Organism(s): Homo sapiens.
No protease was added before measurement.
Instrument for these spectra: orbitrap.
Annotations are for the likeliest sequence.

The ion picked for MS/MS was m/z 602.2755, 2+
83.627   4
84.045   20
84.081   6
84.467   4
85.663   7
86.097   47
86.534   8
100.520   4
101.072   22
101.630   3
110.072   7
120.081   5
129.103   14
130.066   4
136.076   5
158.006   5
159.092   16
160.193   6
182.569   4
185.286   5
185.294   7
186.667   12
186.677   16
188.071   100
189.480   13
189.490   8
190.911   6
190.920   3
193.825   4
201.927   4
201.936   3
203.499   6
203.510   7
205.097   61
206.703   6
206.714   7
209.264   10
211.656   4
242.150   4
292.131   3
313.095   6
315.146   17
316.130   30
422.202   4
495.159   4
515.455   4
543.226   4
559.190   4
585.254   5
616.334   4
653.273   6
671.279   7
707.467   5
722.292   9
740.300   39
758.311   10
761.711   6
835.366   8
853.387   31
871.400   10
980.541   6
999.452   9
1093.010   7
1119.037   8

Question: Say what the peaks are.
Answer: y1 +W at 205.097; b5 at 671.279; b6 +S at 758.311; b7 +L at 871.400; b8 +Q at 999.452; y2-18 at 315.146; y2-17 at 316.130; b5-18 at 653.273; b6-18 at 740.300; b7-18 at 853.387; imm. E-18 at 84.045; imm. L/I at 86.097; imm. Q at 101.072; imm. H at 110.072; imm. F at 120.081; imm. W at 159.092

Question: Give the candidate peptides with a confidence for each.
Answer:
1. EEFHQSLQW - firm, 99%

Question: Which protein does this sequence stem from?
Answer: E3 ubiquitin-protein ligase HECW1 (HECW1, Q76N89), residues 1385 to 1393; number of other genes with the same peptide: 1.

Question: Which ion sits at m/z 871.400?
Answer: It is b7 at m/z 871.400: the first 7 residues (EEFHQSL), charge 1+.

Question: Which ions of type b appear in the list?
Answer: b5, b6, b7 and b8.